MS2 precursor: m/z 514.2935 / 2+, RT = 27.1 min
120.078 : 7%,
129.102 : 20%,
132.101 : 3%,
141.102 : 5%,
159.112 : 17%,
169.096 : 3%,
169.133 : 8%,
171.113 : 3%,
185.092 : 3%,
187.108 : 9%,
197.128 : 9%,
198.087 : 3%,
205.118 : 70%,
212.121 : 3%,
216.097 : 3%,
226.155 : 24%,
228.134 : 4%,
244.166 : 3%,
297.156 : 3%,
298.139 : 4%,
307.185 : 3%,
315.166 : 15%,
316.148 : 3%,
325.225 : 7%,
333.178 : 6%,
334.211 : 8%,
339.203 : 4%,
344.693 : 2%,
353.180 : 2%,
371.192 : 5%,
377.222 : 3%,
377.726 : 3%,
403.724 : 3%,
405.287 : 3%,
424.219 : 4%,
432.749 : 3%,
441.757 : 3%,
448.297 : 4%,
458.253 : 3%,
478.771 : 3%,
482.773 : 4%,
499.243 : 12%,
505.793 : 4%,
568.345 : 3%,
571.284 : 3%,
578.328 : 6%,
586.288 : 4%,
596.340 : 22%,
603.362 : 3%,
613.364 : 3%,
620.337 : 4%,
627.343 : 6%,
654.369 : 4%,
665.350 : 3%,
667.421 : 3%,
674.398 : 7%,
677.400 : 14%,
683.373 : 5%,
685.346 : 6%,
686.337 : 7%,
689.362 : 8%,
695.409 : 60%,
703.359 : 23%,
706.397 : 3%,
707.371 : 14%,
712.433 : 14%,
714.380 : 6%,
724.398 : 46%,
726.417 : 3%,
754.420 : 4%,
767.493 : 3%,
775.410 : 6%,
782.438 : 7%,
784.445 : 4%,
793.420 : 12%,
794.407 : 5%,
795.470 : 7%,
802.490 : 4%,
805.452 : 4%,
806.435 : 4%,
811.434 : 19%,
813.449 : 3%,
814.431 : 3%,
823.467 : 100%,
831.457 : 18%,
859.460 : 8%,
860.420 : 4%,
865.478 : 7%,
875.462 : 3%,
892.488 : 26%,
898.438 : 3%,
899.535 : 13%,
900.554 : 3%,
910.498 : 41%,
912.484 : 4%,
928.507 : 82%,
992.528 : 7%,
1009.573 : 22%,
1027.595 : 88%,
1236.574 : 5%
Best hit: VPKPSSVQSV
Confidence: confident, 99%
Other contenders: nothing close
PTMs: none
Calculated monoisotopic mass: 1026.5710 Da
Precursor mass error: +1.4 ppm
Bond coverage: 7 of 9
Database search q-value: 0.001
Protein's organism: Homo sapiens
Neutral mass: 1026.572 Da
Identified fragments:
205.118 y2+ +SV
333.178 y3+ +Q
703.359 y7+
831.457 y8+ +K
928.507 y9+ +P
197.128 b2+ +VP
325.225 b3+ +K
596.340 b6+ +PSS
695.409 b7+ +V
823.467 b8+ +Q
910.498 b9+ +S
187.108 y2-H2O+
315.166 y3-H2O+
316.148 y3-NH3+
685.346 y7-H2O+
686.337 y7-NH3+
813.449 y8-H2O+
814.431 y8-NH3+
578.328 b6-H2O+
677.400 b7-H2O+
339.203 b7-H2O++
805.452 b8-H2O+
806.435 b8-NH3+
403.724 b8-NH3++
892.488 b9-H2O+
169.133 a2+
568.345 a6+
795.470 a8+
185.092 internal PS
198.087 internal QS-H2O
216.097 internal QS
226.155 internal PK
228.134 internal VQ
371.192 internal PSSV

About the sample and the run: Sample from Homo sapiens. Sample details: strain: C1R.B*07:02; material: B-lymphoblastoid cells; genotype: transfected with HLA-B*07:02; treatment: uninfected; extract: HLA class I peptides immunopurified with W6/32 antibody; fraction: pool 7. Note that the peptides were measured with no protease digestion. For these measurements the instrument was Q Exactive.